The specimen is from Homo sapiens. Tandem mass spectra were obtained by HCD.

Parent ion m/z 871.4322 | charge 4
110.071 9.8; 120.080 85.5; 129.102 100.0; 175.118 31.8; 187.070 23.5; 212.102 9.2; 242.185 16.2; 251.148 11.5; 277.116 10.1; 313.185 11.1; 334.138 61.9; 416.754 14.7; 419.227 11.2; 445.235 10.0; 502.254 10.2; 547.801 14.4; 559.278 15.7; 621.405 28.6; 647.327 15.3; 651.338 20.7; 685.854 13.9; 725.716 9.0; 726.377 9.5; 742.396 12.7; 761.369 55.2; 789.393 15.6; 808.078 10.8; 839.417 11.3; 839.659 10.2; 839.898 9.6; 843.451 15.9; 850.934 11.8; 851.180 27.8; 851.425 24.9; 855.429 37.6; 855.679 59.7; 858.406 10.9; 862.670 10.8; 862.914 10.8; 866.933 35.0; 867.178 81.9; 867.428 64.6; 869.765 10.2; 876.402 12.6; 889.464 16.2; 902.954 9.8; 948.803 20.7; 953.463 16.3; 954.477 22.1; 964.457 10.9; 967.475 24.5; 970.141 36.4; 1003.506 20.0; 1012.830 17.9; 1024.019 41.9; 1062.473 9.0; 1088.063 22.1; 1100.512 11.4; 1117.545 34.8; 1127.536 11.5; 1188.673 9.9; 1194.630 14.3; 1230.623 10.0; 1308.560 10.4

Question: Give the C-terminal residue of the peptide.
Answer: R = arginine.

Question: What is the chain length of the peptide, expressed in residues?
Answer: Peptide length = 30 residues.

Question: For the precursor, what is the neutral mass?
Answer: Evaluating 4 × (m/z − 1.00728) gives 3481.700 Da.

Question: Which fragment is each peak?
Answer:
- y1, 175.118
- y5, 647.327
- y7, 889.464
- y7++, 445.235
- y8, 1003.506
- y8++, 502.254
- y9, 1117.545
- y9++, 559.278
- y10, 1230.623
- y11++, 651.338
- y13++, 789.393
- y15++, 902.954
- y16++, 967.475
- y17++, 1024.019
- y18++, 1088.063
- y18+++, 725.716
- y22+++, 869.765
- y25+++, 970.141
- y26+++, 1012.830
- b2, 187.070
- b3, 334.138
- b8, 876.402
- b10, 1062.473
- b12, 1308.560
- b15++, 839.898
- b17++, 953.463
- y9-NH3, 1100.512
- prec-CH4SO++++, 855.429
- prec-H2O++++, 866.933
- prec-NH3++++, 867.178
- internal LK, 242.185
- internal FE, 277.116
- internal QAL, 313.185
- imm(F), 120.080
- prec-CH4SO++++ 13C, 855.679
- prec-NH3++++ 13C, 867.428

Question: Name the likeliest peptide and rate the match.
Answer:
  EGFLKGEDGEM(+15.99)VKLENLFEALNNKNC(+57.02)QALR (confident)

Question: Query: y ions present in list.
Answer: y1, y5, y7, y8, y9, y10, y11, y13, y15, y16, y17, y18, y22, y25 and y26.

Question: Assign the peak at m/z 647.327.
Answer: At m/z 647.327: y5, corresponding to the last 5 residues (CQALR), charge 1+.

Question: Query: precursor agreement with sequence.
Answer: Theoretical m/z = 871.4315, thus error = +0.8 ppm.

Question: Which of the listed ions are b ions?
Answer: b2, b3, b8, b10, b12, b15 and b17.